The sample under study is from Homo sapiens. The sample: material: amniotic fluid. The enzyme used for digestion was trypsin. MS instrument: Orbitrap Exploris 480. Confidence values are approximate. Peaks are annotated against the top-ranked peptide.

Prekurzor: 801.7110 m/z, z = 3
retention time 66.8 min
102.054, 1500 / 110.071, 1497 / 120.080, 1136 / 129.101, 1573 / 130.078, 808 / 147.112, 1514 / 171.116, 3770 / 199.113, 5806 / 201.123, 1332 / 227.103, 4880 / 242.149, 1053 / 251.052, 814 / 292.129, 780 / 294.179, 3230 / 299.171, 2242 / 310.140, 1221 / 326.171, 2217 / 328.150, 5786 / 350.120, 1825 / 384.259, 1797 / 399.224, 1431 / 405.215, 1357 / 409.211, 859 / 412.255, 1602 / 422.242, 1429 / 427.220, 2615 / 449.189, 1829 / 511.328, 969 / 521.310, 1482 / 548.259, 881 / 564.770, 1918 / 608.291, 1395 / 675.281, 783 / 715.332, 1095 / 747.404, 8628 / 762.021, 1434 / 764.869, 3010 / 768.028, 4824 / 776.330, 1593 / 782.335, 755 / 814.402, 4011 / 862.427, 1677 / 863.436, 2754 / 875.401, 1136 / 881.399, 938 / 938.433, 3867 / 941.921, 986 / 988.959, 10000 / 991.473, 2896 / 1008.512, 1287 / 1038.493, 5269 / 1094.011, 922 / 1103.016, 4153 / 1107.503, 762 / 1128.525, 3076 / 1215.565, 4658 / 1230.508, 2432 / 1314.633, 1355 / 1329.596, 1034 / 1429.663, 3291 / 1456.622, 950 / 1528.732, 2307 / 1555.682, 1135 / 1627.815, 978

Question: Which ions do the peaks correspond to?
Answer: {"y(1) +K": 147.11, "y(2) +F": 294.18, "y(3) +Q": 422.24, "y(4) +V": 521.31, "y(6) +PE": 747.40, "y(7) +D": 862.43, "y(8) +E": 991.47, "y(9) +H": 1128.53, "y(9)^2": 564.77, "y(10) +S": 1215.57, "y(10)^2": 608.29, "y(11) +V": 1314.63, "y(12) +D": 1429.66, "y(12)^2": 715.33, "y(13) +V": 1528.73, "y(13)^2": 764.87, "y(14)^2 +V": 814.40, "y(16)^2 +C(mmts)V": 938.43, "y(17)^2 +T": 988.96, "y(18)^2 +V": 1038.49, "y(19)^2 +E": 1103.02, "y(20)^3 +P": 768.03, "b(3) +TPE": 328.15, "b(4) +V": 427.22, "b(7) +TC(mmts)V": 776.33, "b(8) +V": 875.40, "b(17)^2": 941.92, "y(1)-18": 129.10, "y(3)-17": 405.22, "y(19)-18^2": 1094.01, "b(3)-18": 310.14, "b(4)-18": 409.21, "a(2)": 171.12, "a(4)": 399.22, "int. VT": 201.12, "int. PE": 227.10, "int. TC(mmts)": 251.05, "int. PEV": 326.17, "int. VTC(mmts)": 350.12, "int. VTC(mmts)V": 449.19, "int. PEVTC(mmts)V": 675.28, "E immonium": 102.05, "H immonium": 110.07, "F immonium": 120.08}

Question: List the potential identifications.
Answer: TPEVTC(mmts)VVVDVSHEDPEVQFK (99%)